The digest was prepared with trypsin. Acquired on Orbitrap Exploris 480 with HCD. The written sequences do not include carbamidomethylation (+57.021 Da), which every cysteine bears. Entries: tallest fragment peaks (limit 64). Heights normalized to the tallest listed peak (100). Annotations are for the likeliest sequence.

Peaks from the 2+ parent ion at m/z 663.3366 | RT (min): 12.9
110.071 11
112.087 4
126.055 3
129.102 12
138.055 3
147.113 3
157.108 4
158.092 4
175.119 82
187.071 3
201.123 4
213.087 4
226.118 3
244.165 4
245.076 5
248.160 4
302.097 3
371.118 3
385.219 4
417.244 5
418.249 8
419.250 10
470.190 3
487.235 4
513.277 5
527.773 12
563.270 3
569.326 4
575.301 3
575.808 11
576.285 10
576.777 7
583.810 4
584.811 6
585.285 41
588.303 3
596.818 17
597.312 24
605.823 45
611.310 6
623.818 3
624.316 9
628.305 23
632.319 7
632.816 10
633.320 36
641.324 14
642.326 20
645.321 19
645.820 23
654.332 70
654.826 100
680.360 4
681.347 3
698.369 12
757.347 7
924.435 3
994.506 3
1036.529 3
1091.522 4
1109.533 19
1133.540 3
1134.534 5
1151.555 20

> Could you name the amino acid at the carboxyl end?
Arginine (R)

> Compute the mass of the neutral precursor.
The value is 1324.659 Da, the product of (m/z − 1.00728) and 2.

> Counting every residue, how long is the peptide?
The peptide has 10 residues.

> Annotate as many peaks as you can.
Imm-H (110.071) | Imm-R-NH3 (112.087) | y1-H2O (157.108) | y1-NH3 (158.092) | y1 (175.119) | a2 (201.123) | int(DE) (245.076) | b3 (385.219) | b4 (513.277) | y4 (569.326) | b9^2+ (576.285) | y9-H2O^2+ (596.818) | y9-NH3^2+ (597.312) | y9^2+ (605.823) | b5 (628.305) | p-H2O^2+ (654.332) | p-NH3^2+ (654.826) | y5-H2O (680.360) | y5-NH3 (681.347) | y5 (698.369) | b6 (757.347) | y7-NH3 (924.435) | b9-H2O (1133.540) | b9-NH3 (1134.534) | b9 (1151.555)

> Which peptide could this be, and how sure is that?
DLRQDEHTRR
Chance of being right: 99%
Other contenders: nothing close

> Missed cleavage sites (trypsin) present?
2, namely after R3 and R9.

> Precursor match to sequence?
Taking 663.3371 as the calculated m/z, the error equals -0.7 ppm.